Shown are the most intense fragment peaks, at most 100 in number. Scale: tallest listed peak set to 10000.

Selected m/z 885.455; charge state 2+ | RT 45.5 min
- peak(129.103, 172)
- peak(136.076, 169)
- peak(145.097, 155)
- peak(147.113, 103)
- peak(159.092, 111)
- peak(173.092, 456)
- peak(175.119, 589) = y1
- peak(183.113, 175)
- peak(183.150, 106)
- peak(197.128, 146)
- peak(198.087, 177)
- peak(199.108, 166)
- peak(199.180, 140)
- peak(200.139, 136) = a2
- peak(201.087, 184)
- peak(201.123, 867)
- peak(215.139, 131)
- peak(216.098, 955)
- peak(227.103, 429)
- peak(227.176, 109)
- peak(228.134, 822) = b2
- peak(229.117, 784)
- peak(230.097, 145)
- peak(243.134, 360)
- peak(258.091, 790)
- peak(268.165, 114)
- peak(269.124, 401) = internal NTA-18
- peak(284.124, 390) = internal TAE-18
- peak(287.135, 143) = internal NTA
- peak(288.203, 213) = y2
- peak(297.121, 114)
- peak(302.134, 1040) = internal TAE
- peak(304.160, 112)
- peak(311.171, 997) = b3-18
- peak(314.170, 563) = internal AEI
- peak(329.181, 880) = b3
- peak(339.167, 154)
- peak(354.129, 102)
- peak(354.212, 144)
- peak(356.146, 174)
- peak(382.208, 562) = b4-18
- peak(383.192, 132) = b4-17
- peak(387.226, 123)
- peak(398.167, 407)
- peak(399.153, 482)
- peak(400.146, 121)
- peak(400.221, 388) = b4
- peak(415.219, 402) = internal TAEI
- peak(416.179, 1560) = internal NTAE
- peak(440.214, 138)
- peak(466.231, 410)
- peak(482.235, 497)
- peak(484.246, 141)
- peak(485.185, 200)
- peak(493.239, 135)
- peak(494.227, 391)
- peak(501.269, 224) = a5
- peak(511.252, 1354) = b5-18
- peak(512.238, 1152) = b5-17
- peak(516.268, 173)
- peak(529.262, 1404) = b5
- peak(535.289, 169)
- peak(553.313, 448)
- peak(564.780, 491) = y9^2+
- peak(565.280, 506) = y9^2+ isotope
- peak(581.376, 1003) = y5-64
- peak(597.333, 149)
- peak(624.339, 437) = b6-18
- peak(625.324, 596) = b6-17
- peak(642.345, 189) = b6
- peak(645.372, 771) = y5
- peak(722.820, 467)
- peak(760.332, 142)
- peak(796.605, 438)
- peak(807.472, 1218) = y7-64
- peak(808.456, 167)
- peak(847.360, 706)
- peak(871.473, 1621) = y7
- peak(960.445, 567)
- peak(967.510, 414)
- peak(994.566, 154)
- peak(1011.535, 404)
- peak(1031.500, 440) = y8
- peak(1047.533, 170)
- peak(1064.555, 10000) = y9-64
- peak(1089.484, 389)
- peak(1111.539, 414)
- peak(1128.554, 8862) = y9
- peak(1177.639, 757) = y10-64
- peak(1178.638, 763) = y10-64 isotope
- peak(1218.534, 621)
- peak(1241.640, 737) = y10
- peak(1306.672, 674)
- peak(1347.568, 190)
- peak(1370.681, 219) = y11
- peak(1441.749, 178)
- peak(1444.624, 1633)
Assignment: LNTAEIPC(+57.02)PEPIM(+15.99)LR
Probability correct: 0.99
Share of listed intensity explained: 68% | Bonds covered: 10 of 14 | Protein's organism: Homo sapiens

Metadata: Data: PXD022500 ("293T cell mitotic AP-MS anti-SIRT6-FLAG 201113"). The sample was obtained from Homo sapiens. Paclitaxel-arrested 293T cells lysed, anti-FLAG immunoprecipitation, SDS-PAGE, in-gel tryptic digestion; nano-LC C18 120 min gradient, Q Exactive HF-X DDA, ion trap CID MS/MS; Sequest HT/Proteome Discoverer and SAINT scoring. The sample: strain: HEK293T; material: cells; treatment: paclitaxel (mitotic arrest); time: mitosis; medium: DMEM with 10% fetal bovine serum; extract: anti-FLAG immunoprecipitation, in-gel digest. The protease here was trypsin. Fragmented using HCD.